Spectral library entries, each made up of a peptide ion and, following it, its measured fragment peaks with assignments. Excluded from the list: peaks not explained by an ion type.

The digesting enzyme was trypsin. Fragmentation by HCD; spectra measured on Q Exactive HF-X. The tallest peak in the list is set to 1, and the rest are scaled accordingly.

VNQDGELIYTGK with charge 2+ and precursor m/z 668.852
101.07	0.280 = imm(Q);
129.10	0.338 = y1-H2O;
130.09	0.141 = y1-NH3;
136.08	0.169 = imm(Y);
147.11	0.273 = y1;
186.13	0.205 = a2;
187.11	0.148 = y2-NH3;
197.09	0.216 = b2-NH3;
204.14	0.397 = y2;
214.12	0.522 = b2;
243.11	0.226 = internal NQ;
244.10	0.136 = internal QD;
300.16	0.154 = internal GEL;
305.19	0.606 = y3;
468.25	1.000 = y4;
553.29	0.284 = y10-H2O^2;
581.34	0.355 = y5;
694.42	0.336 = y6;
880.49	0.436 = y8;
995.52	0.533 = y9;
1106.55	0.221 = y10-NH3;
1123.57	0.265 = y10
Confidence: 99%

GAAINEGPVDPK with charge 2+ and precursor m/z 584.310
101.07	0.096 = a2;
127.09	0.047 = internal GP-CO;
129.07	0.205 = b2;
129.10	0.178 = y1-H2O;
130.09	0.041 = y1-NH3;
147.11	0.103 = y1;
155.08	0.208 = internal GP;
157.14	0.219 = internal AI-CO;
185.13	0.082 = internal AI;
200.11	0.640 = b3;
226.16	0.122 = y2-H2O;
228.14	0.053 = internal IN;
244.10	0.073 = internal NE;
244.17	1.000 = y2;
285.20	0.175 = a4;
301.12	0.037 = internal NEG;
312.16	0.103 = internal PVD;
313.19	0.081 = b4;
357.18	0.046 = internal INE;
359.20	0.095 = y3;
369.18	0.162 = internal GPVD;
410.21	0.062 = b5-NH3;
539.25	0.038 = b6-NH3;
555.32	0.124 = y5;
741.39	0.167 = y7;
838.41	0.080 = y8-NH3;
855.43	0.505 = y8;
968.51	0.077 = y9;
1039.56	0.037 = y10
Confidence: 99%

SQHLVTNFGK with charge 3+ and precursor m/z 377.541
110.07	0.292 = imm(H);
120.08	0.203 = imm(F);
129.10	0.714 = y1-H2O;
130.09	0.635 = y1-NH3;
147.11	1.000 = y1;
186.13	0.072 = y2-H2O;
204.14	0.191 = y2;
216.10	0.125 = b2;
325.17	0.079 = a3;
333.19	0.395 = y6^2;
334.18	0.077 = y3-NH3;
335.15	0.104 = b3-H2O;
351.21	0.196 = y3;
353.16	0.257 = b3;
465.25	0.120 = y4;
466.25	0.167 = b4;
565.32	0.060 = b5;
566.30	0.168 = y5
Confidence: 99%

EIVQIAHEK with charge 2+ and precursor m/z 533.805
101.07	0.161 = imm(Q);
102.06	0.085 = a1;
110.07	0.274 = imm(H);
129.10	0.255 = y1-H2O;
130.09	0.111 = y1-NH3;
147.11	0.207 = y1;
157.14	0.201 = internal IA-CO;
185.13	0.070 = internal IA;
215.14	1.000 = a2;
225.13	0.100 = b2-H2O;
228.14	0.244 = internal VQ;
243.14	0.418 = b2;
258.15	0.087 = y2-H2O;
276.16	0.118 = y2;
324.20	0.136 = b3-H2O;
338.15	0.066 = internal AHE;
341.22	0.074 = internal IVQ;
354.20	0.064 = y6-H2O^2;
354.69	0.122 = y6-NH3^2;
412.74	0.219 = y7^2;
413.22	0.255 = y3;
484.26	0.444 = y4;
524.81	0.193 = precursor-H2O^2;
597.34	0.459 = y5;
707.40	0.097 = y6-H2O;
708.38	0.250 = y6-NH3;
725.40	0.426 = y6;
824.47	0.584 = y7
Confidence: 99%

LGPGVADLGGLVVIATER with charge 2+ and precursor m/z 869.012
175.12	0.294 = y1;
212.11	0.145 = internal GPG;
254.15	0.270 = internal PGV;
311.17	0.258 = internal GPGV;
325.19	0.343 = b4;
396.27	0.525 = a5;
424.27	0.430 = b5;
440.22	0.275 = internal PGVAD;
476.25	0.256 = y4;
495.30	0.235 = b6;
589.34	0.234 = y5;
610.32	0.213 = b7;
688.41	0.250 = y6;
783.96	0.798 = y16^2;
787.48	0.266 = y7;
860.50	0.293 = precursor-NH3^2;
957.57	0.463 = y9;
1014.61	1.000 = y10;
1127.70	0.387 = y11;
1242.72	0.544 = y12;
1313.76	0.877 = y13
Confidence: 99%

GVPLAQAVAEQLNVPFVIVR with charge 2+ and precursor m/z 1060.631
175.12	0.140 = y1;
183.15	0.134 = internal PL-CO;
200.11	0.040 = internal AQ;
211.15	0.167 = internal PL;
254.15	0.093 = b3;
271.14	0.051 = internal AQA;
274.19	0.156 = y2;
282.18	0.213 = internal PLA;
299.17	0.039 = internal QAV;
367.24	0.052 = b4;
387.28	0.262 = y3;
438.28	0.150 = b5;
481.28	0.264 = internal PLAQA;
486.35	0.058 = y4;
549.31	0.037 = b6-NH3;
566.34	0.078 = b6;
580.35	0.273 = internal PLAQAV;
609.38	0.061 = a7;
620.35	0.074 = b7-NH3;
637.38	0.245 = b7;
719.42	0.029 = b8-NH3;
730.47	1.000 = y6;
736.44	0.183 = b8;
807.48	0.066 = b9;
829.54	0.161 = y7;
936.52	0.052 = b10;
943.58	0.304 = y8;
974.07	0.044 = y18-NH3^2;
982.59	0.134 = y18^2;
983.08	0.185 = y18^2 iso1;
1056.67	0.257 = y9;
1064.58	0.038 = b11;
1177.66	0.031 = b12;
1184.73	0.256 = y10;
1313.78	0.293 = y11;
1367.78	0.037 = y12-NH3;
1384.81	0.608 = y12;
1390.79	0.061 = b14;
1483.88	0.284 = y13;
1554.92	0.189 = y14;
1682.99	0.100 = y15;
1754.02	0.046 = y16
Confidence: 99%